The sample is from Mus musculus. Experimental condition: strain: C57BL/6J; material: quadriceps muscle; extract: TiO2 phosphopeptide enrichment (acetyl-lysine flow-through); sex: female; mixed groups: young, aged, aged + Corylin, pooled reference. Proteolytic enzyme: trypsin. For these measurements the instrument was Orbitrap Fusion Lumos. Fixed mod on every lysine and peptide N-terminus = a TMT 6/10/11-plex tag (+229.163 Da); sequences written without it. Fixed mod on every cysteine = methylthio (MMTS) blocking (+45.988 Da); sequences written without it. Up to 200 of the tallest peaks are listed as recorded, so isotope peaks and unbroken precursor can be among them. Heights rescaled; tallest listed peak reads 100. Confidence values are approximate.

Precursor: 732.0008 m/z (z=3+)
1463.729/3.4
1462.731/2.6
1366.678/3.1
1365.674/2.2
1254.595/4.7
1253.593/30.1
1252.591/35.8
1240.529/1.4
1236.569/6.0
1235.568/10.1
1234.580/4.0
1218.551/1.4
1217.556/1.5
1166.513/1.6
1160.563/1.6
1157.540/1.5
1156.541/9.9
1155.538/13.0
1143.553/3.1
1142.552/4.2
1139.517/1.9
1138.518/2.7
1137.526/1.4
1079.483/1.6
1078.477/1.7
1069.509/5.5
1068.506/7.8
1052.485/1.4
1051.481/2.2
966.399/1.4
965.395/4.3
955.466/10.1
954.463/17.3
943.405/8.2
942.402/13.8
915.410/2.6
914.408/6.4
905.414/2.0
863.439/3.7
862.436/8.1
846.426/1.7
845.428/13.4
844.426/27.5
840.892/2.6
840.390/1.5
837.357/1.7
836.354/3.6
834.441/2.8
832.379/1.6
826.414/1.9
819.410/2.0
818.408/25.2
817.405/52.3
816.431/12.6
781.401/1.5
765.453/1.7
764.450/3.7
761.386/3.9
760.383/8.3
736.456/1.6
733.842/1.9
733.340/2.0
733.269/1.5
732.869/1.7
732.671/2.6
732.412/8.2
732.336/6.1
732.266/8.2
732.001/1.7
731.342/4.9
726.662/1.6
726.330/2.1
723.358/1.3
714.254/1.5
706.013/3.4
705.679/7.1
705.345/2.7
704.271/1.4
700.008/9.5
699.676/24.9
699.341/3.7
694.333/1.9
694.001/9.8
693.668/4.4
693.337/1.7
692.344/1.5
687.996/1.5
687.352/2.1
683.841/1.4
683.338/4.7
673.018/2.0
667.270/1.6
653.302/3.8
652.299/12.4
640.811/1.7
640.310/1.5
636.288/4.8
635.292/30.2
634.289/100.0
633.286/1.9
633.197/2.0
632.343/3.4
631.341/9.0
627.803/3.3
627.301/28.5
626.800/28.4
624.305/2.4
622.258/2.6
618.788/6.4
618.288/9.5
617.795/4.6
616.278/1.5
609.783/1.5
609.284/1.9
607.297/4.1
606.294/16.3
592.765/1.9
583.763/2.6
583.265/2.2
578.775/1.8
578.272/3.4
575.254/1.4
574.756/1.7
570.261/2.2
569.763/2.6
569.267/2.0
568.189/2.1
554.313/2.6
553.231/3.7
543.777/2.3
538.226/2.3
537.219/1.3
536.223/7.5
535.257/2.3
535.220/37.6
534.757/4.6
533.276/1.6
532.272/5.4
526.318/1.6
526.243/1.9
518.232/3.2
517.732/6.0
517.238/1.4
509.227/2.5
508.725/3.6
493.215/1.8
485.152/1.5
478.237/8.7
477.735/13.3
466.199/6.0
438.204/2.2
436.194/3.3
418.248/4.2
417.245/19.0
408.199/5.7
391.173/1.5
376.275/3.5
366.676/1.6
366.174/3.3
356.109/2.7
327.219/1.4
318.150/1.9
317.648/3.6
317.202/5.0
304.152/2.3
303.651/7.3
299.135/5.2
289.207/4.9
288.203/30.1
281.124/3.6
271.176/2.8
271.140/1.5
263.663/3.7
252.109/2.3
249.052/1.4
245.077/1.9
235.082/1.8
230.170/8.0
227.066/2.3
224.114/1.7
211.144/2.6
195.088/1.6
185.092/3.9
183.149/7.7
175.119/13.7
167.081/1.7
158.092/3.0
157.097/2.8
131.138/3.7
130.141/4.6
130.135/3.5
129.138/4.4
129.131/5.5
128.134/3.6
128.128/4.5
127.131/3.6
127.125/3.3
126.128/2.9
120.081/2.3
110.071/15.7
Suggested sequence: SCS[+79.9663]VPLPSNHGEVDELR [0.99]
Monoisotopic mass: 2192.9798 Da
Matched intensity: 74%
Cleavages seen: 16 of 16
Source protein: Patatin-like phospholipase domain-containing protein 7 (Pnpla7, A2AJ88)
Taxon: Mus musculus
Labelled peaks:
mz,ion
634.289,b(4)-H3PO4
817.405,y(7)
535.220,b(3)-H3PO4
1252.591,y(11)
635.292,b(4)-H3PO4 isotope
1253.593,y(11) isotope
288.203,y(2)
627.301,y(11)++ isotope
626.800,y(11)++
844.426,b(6)-H3PO4
818.408,y(7) isotope
417.245,y(3)
954.463,y(8)
110.071,immonium H
942.402,b(6)
175.119,y(1)
845.428,b(6)-H3PO4 isotope
477.735,y(8)++
1155.538,y(10)
955.466,y(8) isotope
1235.568,y(11)-NH3
1156.541,y(10) isotope
618.288,y(11)-NH3++
631.341,y(5)
478.237,y(8)++ isotope
760.383,y(6)
943.405,b(6) isotope
230.170,intact tag
1068.506,y(9)
183.149,int. PL-CO
536.223,b(3)-H3PO4 isotope
914.408,a(6)
618.788,y(11)-NH3++ isotope
1236.569,y(11)-NH3 isotope
466.199,b(2)
129.131,reporter
1069.509,y(9) isotope
532.272,y(4)
299.135,int. PSN
317.202,b(1)
289.207,y(2) isotope
683.338,y(12)++
1254.595,y(11) 2nd isotope
617.795,y(11)-H2O++
534.757,y(9)++
130.141,reporter
128.128,reporter
129.138,reporter
418.248,y(3) isotope
1142.552,b(9)-H3PO4
1234.580,y(11)-H2O
761.386,y(6) isotope
185.092,int. PS
131.138,reporter
699.341,prec-H3PO4+++
128.134,reporter
127.131,reporter
281.124,int. PSN-H2O
130.135,reporter
1463.729,y(13) isotope
632.343,y(5) isotope
578.272,y(10)++
436.194,int. PSNH
127.125,reporter
627.803,y(11)++ 2nd isotope
1143.553,b(9)-H3PO4 isotope
1366.678,y(12) isotope
158.092,y(1)-NH3
126.128,reporter
271.176,y(2)-NH3
157.097,int. PS-CO
1138.518,y(10)-NH3
1462.731,y(13)
840.892,b(14)-H3PO4++ isotope
622.258,int. PSNHGE
569.763,y(10)-NH3++
211.144,int. PL
915.410,a(6) isotope
535.257,y(9)++ isotope
252.109,int. NH
227.066,int. DE-H2O
1051.481,y(9)-NH3
1365.674,y(12)
570.261,y(10)-NH3++ isotope
438.204,a(2)
726.330,prec-NH3+++
819.410,y(7) 2nd isotope
633.197,b(3)
569.267,y(10)-H2O++
526.243,y(9)-NH3++
1139.517,y(10)-NH3 isotope
245.077,int. DE
493.215,int. PSNHG
578.775,y(10)++ isotope
846.426,b(6)-H3PO4 2nd isotope
167.081,int. PS-H2O
640.811,b(10)-H3PO4++ isotope
224.114,int. NH-CO
732.001,prec+++
726.662,prec-NH3+++ isotope
533.276,y(4) isotope
195.088,int. HG
840.390,b(14)-H3PO4++
781.401,y(14)++
714.254,b(4)-H2O
1157.540,y(10) 2nd isotope
640.310,b(10)-H3PO4++
1240.529,b(9)
1137.526,y(10)-H2O
683.841,y(12)++ isotope
1052.485,y(9)-NH3 isotope
723.358,y(13)-NH3++